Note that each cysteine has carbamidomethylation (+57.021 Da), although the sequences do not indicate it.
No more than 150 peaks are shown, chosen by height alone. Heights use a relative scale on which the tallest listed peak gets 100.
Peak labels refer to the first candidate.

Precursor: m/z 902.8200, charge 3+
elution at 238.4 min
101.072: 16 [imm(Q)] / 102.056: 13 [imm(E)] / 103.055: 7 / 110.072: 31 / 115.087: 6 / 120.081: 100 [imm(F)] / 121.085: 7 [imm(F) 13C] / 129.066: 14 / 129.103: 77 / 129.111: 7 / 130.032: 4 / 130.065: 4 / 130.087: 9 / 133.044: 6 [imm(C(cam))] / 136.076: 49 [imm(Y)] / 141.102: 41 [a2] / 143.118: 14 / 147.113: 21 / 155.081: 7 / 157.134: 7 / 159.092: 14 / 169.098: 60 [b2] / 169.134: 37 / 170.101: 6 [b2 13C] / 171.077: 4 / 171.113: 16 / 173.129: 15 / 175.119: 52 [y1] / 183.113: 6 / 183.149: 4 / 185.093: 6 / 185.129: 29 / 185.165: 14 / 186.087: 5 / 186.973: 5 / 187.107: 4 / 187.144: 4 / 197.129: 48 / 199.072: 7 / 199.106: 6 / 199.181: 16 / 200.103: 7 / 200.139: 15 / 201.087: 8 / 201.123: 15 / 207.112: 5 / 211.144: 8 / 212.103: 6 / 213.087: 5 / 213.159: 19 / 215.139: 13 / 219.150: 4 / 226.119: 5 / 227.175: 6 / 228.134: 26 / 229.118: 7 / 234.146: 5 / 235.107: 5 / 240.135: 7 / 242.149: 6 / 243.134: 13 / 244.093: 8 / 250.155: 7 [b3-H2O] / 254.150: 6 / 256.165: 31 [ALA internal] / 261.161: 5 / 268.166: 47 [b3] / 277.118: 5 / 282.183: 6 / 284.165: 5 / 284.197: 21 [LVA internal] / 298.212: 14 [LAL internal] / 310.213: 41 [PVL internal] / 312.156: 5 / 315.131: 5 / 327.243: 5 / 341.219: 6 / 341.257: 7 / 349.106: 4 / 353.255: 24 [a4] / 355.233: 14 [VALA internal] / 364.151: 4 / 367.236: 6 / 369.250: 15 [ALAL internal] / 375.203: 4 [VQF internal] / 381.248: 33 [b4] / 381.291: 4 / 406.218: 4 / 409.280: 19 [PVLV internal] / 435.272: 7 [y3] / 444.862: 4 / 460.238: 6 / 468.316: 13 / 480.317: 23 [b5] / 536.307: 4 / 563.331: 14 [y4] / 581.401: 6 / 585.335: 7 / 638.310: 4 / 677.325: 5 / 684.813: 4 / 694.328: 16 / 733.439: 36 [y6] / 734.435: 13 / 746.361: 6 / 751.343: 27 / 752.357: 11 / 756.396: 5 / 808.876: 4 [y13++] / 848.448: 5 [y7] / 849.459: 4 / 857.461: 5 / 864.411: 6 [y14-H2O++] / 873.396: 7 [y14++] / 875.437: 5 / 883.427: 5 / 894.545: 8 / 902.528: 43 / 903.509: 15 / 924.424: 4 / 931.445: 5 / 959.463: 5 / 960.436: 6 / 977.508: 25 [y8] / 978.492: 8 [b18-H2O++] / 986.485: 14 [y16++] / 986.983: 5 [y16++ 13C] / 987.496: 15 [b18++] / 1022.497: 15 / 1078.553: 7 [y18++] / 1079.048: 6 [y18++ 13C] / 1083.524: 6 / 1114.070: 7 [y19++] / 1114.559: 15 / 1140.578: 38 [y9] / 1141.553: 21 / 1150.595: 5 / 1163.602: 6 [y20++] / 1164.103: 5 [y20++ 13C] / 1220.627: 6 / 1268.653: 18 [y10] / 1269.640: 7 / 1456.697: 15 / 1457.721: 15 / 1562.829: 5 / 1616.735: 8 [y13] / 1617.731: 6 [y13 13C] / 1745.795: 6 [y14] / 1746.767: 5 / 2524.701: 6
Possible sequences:
#1 APVLVALALIECGMKYEDAVQFIR | high
PTMs: only the fixed ones; Molecular formula: C123H200N30O34S2; Calculated monoisotopic mass: 2705.4285 Da; Intensity explained: 46%; Bond coverage: 16 of 23; Measured neutral mass: 2705.438 Da; Stretches of unproven order: A1-P2, L7-A8, C12-M14, A19-V20, F22-I23

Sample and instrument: The analysed material came from Homo sapiens. Recorded for this sample: strain: ZR-75-1; material: cultured breast cancer cells; health: breast carcinoma cell line; method: label-free LC-MS/MS, Q Exactive. Protein cleavage by trypsin. MS/MS fragmentation: HCD.